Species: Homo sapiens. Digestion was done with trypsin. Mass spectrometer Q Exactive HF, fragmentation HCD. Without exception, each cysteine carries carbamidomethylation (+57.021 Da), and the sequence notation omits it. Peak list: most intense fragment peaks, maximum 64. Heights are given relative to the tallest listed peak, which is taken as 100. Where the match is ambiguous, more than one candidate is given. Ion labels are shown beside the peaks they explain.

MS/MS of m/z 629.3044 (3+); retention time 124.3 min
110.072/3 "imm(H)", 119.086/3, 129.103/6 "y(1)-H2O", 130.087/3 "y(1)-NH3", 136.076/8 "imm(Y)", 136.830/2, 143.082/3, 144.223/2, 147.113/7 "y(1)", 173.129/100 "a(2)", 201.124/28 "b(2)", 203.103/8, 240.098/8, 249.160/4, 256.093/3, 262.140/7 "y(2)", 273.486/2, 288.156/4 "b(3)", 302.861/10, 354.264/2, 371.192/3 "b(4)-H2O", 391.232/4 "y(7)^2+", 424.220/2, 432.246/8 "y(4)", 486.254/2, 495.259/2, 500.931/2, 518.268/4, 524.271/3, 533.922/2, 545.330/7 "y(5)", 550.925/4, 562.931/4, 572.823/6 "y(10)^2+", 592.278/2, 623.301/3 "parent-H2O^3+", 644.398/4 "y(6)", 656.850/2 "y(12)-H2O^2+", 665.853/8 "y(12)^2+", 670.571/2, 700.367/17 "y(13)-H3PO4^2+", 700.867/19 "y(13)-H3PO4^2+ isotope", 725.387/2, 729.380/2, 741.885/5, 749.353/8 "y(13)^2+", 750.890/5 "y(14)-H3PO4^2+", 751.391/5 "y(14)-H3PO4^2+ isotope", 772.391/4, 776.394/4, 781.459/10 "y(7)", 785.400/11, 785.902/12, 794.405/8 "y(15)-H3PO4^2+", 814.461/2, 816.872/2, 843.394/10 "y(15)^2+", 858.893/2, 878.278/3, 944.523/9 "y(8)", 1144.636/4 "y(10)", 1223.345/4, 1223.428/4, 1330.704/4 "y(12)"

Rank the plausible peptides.
SLSTS[Phospho]GESLYHVLGLDK
Confidence in the match: almost certain, 98%

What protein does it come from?
DnaJ homolog subfamily C member 5 (DNAJC5, Q9H3Z4), residues 8 to 24.

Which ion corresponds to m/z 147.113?
m/z 147.113: y(1), the last residue (K), charge 1+.

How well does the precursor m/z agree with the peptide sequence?
m/z (calc) = 629.3030; error = +2.3 ppm.